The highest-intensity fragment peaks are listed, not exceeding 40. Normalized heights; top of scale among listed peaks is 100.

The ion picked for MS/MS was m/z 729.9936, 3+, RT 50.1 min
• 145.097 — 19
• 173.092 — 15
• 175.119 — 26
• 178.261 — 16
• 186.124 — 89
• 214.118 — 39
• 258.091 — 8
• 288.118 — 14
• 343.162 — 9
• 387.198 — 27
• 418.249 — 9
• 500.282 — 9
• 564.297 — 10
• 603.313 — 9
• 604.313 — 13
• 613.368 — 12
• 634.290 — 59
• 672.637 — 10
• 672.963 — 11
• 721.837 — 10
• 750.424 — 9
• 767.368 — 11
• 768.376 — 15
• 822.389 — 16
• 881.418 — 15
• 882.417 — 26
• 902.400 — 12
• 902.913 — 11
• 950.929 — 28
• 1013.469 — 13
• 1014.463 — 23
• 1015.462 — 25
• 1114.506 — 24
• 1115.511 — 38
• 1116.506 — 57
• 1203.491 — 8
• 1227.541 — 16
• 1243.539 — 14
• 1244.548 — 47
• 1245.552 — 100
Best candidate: TADPC(cam)C(cam)YGHTQFHLIPDR, 0.99
Modified residues: carbamidomethylation on C5 and carbamidomethylation on C6
Calculated monoisotopic mass: 2186.9626 Da
Bond coverage: 9 of 17
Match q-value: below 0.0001
Protein: Large ribosomal subunit protein mL65 (Mrps30, Q9D0G0)
Position in protein: 282-299
Precursor neutral mass: 2186.959 Da
Labelled peaks: 634.290 (y15^3+); 950.929 (y15^2+); 387.198 (y3); 175.119 (y1); 145.097 (a2); 822.389 (y13^2+); 173.092 (b2); 288.118 (b3); 613.368 (y5); 902.400 (y14^2+); 750.424 (y6); 500.282 (y4)

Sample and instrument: The material is from Mus musculus. Sample conditions: material: kidney; time: adult; extract: 80S ribosome (monosome) proteins. Digestion enzyme: trypsin. Mass spectrometer: Orbitrap Fusion Lumos. Fragmentation method: HCD.